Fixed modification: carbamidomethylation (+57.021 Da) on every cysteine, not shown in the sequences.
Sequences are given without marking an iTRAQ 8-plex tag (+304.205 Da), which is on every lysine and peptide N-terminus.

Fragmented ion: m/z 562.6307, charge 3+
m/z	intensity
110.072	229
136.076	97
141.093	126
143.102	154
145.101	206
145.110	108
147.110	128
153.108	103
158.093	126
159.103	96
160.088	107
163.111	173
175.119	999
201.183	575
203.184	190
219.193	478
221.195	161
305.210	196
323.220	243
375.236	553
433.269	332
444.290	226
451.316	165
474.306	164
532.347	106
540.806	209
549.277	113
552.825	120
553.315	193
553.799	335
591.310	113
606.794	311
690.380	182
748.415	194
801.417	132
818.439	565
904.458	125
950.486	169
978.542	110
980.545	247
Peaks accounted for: 175.119 is y1; 474.306 is y4; 549.277 is b7 2+; 606.794 is b8 2+; 158.093 is y1-NH3; 136.076 is imm Y; 305.210 is intact tag
Match: RPYSSSDDLSVR 90%
Modified residues: only the fixed ones; Molecular formula: C64[13C]7H116N21[15N]O25; Calculated mass: 1684.8687 Da; Matched intensity: 22%; Bonds covered: 3 of 11; From protein: Putative proton-coupled amino acid transporter 4 (C7M84_024375, A0A3R7MIA6); Species: Penaeus vannamei; Measured neutral mass: 1684.870 Da; Order not shown by the fragments: R1-D7, L9-V11

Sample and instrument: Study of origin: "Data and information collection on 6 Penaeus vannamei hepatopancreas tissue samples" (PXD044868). The material is from Penaeus vannamei. Conditions of this sample: material: hepatopancreas; treatment: white spot syndrome virus infection; time: 12 h post infection. Cleavage enzyme: trypsin. Measured on Q Exactive HF.